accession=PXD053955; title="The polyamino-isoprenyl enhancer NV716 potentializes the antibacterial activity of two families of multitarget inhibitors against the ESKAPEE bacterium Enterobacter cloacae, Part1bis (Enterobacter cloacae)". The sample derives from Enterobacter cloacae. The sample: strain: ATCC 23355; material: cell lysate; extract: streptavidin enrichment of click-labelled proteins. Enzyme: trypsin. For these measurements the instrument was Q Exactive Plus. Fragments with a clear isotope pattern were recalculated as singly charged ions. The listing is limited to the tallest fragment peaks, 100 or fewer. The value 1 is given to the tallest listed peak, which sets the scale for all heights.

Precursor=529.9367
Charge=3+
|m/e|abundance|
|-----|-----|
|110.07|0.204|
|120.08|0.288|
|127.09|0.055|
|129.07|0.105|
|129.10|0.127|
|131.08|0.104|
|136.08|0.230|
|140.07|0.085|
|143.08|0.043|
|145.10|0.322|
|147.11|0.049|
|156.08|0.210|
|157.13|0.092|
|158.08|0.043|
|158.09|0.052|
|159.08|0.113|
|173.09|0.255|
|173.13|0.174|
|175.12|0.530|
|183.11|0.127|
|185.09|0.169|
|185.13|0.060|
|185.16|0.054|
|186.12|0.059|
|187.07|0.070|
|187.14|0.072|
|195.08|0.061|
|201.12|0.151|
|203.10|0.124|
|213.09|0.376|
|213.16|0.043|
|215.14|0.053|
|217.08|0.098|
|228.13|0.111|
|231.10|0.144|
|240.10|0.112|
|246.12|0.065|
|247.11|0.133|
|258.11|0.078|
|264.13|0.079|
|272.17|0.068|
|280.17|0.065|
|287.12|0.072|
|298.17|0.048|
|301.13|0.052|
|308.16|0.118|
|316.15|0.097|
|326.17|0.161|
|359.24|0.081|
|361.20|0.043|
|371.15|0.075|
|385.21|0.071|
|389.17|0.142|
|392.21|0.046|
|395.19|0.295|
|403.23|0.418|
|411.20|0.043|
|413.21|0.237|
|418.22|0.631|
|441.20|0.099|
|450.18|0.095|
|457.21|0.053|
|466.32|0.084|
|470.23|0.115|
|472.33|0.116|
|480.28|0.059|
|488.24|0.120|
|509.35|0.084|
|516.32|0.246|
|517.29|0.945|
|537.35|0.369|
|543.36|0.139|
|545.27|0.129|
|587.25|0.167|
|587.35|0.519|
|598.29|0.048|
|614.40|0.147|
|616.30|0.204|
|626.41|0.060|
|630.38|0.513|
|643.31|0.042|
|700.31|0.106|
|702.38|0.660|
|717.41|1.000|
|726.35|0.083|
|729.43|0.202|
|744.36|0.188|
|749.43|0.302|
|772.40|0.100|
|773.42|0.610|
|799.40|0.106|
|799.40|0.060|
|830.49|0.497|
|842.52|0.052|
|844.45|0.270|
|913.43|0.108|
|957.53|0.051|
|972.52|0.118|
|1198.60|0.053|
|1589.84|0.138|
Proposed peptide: TASEVQQAADAIIDR
ID confidence: confident
PTMs: none; Formula: C65H110N20O26; Explained intensity: 30%; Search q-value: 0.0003; Source protein: Protein lysine acetyltransferase (pat, A0A7H8UE80); Location: 544-558; Protein's organism: Enterobacter cloacae; Stretches of unproven order: T1-A2, S3-E4, I13-D14
Peak labels:
m/z 702.38: y6
m/z 773.42: y7
m/z 175.12: y1
m/z 587.35: y5
m/z 403.23: y3
m/z 145.10: a2
m/z 844.45: y8
m/z 173.09: b2
m/z 516.32: y4
m/z 616.30: b6
m/z 744.36: b7
m/z 389.17: b4
m/z 488.24: b5
m/z 972.52: y9
m/z 470.23: b5-H2O
m/z 316.15: int SEV
m/z 726.35: b7-H2O
m/z 258.11: int AAD
m/z 371.15: b4-H2O
m/z 158.09: y1-NH3
m/z 598.29: b6-H2O